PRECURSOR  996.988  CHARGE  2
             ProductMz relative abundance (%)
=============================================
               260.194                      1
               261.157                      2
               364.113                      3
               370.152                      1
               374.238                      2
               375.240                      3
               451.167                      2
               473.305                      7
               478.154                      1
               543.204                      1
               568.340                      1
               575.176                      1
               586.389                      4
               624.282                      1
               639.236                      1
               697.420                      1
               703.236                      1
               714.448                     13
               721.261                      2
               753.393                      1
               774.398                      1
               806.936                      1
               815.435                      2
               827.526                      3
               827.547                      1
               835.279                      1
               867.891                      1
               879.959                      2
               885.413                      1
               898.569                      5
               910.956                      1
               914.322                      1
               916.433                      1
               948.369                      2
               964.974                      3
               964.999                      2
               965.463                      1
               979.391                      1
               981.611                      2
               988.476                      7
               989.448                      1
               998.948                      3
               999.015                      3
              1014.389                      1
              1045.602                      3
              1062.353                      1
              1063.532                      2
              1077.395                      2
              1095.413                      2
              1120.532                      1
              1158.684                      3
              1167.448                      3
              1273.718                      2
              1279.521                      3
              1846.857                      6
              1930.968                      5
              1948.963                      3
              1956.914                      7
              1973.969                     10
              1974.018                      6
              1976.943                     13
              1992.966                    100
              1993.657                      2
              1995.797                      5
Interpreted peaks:
260.194,y2
364.113,b3
374.238,y3
473.305,y4
478.154,b4
575.176,b5-NH3
586.389,y5
697.420,y6-NH3
703.236,b6-NH3
714.448,y6
815.435,y14++
827.526,y7
835.279,b7
879.959,y15++
898.569,y8
948.369,b8
988.476,parent-NH3++
1045.602,y9
1077.395,b9-H2O
1095.413,b9
1158.684,y10
1273.718,y11
1279.521,b11
1846.857,b16
1992.966,parent
Proposed peptide: SM[+15.9949]ENNQDLM[+15.9949]AIQIVNLK (confidence 99%)
Modifications: oxidation on M2 and oxidation on M9 | Calculated mass: 1991.9656 Da | Matched intensity: 64% | Backbone bonds with an ion: 14 of 16 | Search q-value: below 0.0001 | Order not fixed by the main ion series: S1-M2, N5-Q6

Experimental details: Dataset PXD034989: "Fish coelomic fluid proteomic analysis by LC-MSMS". Cleavage enzyme: trypsin. Measured on timsTOF Pro.